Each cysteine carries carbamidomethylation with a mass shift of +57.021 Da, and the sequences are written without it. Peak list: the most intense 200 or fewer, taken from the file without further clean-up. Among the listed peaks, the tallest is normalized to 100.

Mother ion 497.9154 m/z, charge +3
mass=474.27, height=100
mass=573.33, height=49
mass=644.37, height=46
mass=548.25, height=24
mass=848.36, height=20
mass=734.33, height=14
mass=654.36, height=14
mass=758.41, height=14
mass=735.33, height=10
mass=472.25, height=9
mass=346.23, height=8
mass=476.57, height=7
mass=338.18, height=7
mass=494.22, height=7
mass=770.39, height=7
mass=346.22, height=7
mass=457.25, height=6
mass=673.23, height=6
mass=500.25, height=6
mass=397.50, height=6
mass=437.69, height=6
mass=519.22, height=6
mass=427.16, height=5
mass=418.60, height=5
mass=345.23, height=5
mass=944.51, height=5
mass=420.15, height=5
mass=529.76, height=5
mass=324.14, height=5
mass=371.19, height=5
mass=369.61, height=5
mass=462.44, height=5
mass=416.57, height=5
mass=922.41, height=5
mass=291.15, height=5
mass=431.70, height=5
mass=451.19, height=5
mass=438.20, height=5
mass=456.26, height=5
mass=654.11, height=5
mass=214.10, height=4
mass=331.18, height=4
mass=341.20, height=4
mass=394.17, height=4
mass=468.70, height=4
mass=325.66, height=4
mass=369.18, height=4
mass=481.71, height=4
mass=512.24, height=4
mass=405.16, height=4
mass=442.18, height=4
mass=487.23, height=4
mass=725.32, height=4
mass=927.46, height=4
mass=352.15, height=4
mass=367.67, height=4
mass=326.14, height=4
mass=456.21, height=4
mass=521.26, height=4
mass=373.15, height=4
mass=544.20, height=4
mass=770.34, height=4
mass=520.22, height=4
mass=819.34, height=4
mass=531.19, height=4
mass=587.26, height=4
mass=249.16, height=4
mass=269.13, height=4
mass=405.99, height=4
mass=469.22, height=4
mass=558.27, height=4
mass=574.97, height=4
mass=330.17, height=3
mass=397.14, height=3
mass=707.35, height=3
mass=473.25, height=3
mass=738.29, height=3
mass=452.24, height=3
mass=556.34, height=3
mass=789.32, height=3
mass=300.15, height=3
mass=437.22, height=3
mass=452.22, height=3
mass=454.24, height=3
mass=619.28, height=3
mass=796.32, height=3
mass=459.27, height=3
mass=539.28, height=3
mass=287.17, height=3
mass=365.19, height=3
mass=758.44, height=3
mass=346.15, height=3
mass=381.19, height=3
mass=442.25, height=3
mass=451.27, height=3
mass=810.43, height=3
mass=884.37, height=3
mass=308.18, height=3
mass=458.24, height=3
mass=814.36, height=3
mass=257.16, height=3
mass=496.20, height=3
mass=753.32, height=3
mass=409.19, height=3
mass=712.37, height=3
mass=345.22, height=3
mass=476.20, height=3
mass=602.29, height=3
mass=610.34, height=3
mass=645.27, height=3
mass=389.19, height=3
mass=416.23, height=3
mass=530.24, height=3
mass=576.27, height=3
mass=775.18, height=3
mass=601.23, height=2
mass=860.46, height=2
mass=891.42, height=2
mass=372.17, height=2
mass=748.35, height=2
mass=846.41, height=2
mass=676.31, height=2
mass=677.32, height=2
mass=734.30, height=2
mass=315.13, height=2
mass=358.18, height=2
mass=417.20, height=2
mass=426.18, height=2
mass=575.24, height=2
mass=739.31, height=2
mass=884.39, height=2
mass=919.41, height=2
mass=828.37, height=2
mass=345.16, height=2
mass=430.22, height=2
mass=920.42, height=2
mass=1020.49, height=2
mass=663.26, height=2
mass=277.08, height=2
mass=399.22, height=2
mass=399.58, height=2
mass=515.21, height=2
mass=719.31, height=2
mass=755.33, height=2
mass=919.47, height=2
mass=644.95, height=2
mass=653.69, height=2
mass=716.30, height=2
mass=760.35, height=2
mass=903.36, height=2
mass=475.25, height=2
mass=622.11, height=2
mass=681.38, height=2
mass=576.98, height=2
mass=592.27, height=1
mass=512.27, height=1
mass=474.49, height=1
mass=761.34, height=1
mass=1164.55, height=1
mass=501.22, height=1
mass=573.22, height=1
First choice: GKGSSMWNAVEAVR - confident, 99%
Modified residues: none
Molecular formula: C63H102N20O20S
Monoisotopic mass: 1490.7300 Da
Matched intensity: 42%
Bond coverage: 8 of 13
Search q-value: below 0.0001
From protein: Phosphate acyltransferase (plsX, Q9A8I5)
Neutral mass: 1490.724 Da
Peaks accounted for: 474.27 [y4] | 573.33 [y5] | 644.37 [y6] | 548.25 [b6] | 848.36 [b8] | 734.33 [b7] | 758.41 [y7] | 735.33 [b7 isotope] | 345.23 [y3] | 944.51 [y8] | 529.76 [y9-17^2] | 371.19 [y7-17^2] | 456.26 [y4-18] | 405.16 [internal SMW] | 927.46 [y8-17] | 367.67 [b7^2] | 330.17 [b4] | 300.15 [internal AVE] | 287.17 [y5^2] | 257.16 [y2-17] | 530.24 [b6-18] | 891.42 [a9] | 417.20 [b5] | 919.41 [b9] | 920.42 [b9 isotope] | 399.22 [internal VEAV] | 501.22 [b10-17^2]

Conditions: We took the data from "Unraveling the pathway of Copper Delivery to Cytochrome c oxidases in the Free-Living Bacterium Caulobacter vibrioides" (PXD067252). The origin of the sample is Caulobacter vibrioides NA1000. Sample conditions: strain: NA1000; material: whole cells. Digestion enzyme: trypsin. Instrument | timsTOF Pro.